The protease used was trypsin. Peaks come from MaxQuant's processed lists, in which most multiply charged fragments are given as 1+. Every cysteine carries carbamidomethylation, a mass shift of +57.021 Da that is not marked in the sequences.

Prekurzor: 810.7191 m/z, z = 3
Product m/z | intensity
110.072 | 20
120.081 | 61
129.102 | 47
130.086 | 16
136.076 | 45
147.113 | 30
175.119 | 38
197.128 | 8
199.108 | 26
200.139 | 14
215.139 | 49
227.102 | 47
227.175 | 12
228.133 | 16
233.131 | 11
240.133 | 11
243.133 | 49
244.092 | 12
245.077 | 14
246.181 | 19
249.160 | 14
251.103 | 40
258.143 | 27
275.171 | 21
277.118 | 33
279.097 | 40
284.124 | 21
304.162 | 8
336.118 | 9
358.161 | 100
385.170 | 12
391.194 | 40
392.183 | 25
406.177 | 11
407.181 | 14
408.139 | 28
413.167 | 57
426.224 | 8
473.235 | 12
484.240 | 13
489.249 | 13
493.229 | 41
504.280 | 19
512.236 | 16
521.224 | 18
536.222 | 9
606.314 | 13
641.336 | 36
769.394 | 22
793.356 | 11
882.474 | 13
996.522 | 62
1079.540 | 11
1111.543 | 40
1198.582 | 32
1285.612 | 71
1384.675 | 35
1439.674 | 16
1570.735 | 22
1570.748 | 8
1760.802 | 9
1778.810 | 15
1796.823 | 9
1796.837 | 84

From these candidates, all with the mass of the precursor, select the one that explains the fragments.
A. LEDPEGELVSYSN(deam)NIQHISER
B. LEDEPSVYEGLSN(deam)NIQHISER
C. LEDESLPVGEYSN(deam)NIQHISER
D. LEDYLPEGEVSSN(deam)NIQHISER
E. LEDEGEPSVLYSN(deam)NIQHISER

Candidate D.

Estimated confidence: 95%
Peak assignments: b3 = 358.161, y16 = 1796.837, y11 = 1285.612, y8 = 996.522, PEGE internal = 413.167, b2 = 243.133, a2 = 215.139, PE internal = 227.102, imm Y = 136.076, a4 = 493.229, DY internal = 279.097, y9 = 1111.543, DY-CO internal = 251.103, y3 = 391.194, y1 = 175.119, y5 = 641.336, y12 = 1384.675, y10 = 1198.582, EDY internal = 408.139, PE-CO internal = 199.108, DYL internal = 392.183, y6 = 769.394, PEG internal = 284.124, imm H = 110.072, y4 = 504.280, b4 = 521.224, NI internal = 228.133, PEGEV internal = 512.236, NI-CO internal = 200.139, ED internal = 245.077, y7 = 882.474, y2 = 304.162, y14 = 1570.748